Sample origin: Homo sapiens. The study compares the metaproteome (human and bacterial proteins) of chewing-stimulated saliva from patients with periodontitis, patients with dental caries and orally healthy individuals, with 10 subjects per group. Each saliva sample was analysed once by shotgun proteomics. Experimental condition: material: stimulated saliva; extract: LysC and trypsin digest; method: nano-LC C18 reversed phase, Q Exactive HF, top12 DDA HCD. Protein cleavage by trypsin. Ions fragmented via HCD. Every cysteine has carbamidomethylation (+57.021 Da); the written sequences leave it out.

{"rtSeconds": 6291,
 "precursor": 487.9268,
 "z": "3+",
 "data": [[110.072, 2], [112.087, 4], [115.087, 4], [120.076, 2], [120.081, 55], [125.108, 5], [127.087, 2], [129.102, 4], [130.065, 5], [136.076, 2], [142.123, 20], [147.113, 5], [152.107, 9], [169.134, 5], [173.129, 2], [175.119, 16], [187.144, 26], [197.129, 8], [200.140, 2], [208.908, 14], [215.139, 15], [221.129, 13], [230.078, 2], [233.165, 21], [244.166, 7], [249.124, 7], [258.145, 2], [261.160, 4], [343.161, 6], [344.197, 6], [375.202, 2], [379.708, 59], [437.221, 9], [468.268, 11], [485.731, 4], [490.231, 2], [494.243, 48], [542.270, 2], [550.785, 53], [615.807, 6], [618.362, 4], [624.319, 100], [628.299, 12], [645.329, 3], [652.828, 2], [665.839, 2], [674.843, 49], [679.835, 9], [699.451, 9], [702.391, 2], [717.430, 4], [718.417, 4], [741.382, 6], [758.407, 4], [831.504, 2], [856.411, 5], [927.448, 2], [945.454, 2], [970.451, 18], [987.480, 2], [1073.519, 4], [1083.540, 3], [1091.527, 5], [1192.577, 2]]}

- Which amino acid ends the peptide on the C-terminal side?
  Arginine (R).

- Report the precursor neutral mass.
  From (m/z − 1.00728) × 3 we get 1460.759 Da.

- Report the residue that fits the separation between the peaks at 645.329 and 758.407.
  Delta = 113.078; match: leucine or isoleucine (L/I) (residue mass 113.084).

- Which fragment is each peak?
  175.119  y1+ +R
645.329  y5+
758.407  y6+ +L
379.708  y6++
437.221  y7++ +D
987.480  y8+ +N
494.243  y8++
550.785  y9++ +I
624.319  y10++ +F
674.843  y11++ +T
215.139  b2+ +LT
468.268  y4-NH3+
628.299  y5-NH3+
741.382  y6-NH3+
856.411  y7-NH3+
970.451  y8-NH3+
485.731  y8-NH3++
1083.540  y9-NH3+
542.270  y9-NH3++
615.807  y10-NH3++
665.839  y11-H2O++
197.129  b2-H2O+
344.197  b3-H2O+
187.144  a2+
221.129  TF-CO internal
230.078  ND internal
233.165  FI-CO internal
249.124  TF internal
261.160  FI internal
343.161  IND internal
375.202  FIN internal
490.231  FIND internal
112.087  immonium R-NH3
120.081  immonium F

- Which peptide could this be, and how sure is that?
  #1 LTFINDLCGPRR	0.99

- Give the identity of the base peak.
  The peak at m/z 624.319 is the ion y10++, which here means the last 10 residues (FINDLCGPRR), charge 2+.